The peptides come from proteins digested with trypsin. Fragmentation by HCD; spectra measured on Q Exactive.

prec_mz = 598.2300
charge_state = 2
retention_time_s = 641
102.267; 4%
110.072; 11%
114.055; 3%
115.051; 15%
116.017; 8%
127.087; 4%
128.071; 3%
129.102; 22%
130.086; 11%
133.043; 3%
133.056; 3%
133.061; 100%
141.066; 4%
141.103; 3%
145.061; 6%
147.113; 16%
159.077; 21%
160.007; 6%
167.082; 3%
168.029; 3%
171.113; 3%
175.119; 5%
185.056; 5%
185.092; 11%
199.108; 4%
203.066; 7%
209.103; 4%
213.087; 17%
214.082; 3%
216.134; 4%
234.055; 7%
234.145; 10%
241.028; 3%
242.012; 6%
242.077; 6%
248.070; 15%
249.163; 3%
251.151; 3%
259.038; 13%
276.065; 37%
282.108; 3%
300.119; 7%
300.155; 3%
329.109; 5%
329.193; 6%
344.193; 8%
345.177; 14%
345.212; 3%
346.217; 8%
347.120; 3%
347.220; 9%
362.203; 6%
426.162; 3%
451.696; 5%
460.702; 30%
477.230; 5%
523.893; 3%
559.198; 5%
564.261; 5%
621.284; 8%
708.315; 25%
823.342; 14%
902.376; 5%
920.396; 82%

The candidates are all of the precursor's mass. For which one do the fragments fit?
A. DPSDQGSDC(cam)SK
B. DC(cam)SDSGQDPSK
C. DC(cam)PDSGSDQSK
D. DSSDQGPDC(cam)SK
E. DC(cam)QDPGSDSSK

C = DC(cam)PDSGSDQSK.

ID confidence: very strong
Fragment ions: 147.113 = y1 | 234.145 = y2 | 362.203 = y3 | 477.230 = y4 | 564.261 = y5 | 621.284 = y6 | 708.315 = y7 | 823.342 = y8 | 920.396 = y9 | 460.702 = y9²⁺ | 276.065 = b2 | 129.102 = y1-H2O | 130.086 = y1-NH3 | 216.134 = y2-H2O | 344.193 = y3-H2O | 345.177 = y3-NH3 | 902.376 = y9-H2O | 451.696 = y9-H2O²⁺ | 248.070 = a2 | 145.061 = SG internal | 185.056 = DS-H2O internal | 185.092 = PD-CO internal | 203.066 = DS internal | 213.087 = PD internal | 282.108 = PDS-H2O internal | 300.119 = PDS internal | 347.120 = DSGS internal | 559.198 = PDSGSD internal | 133.043 = immonium C(cam)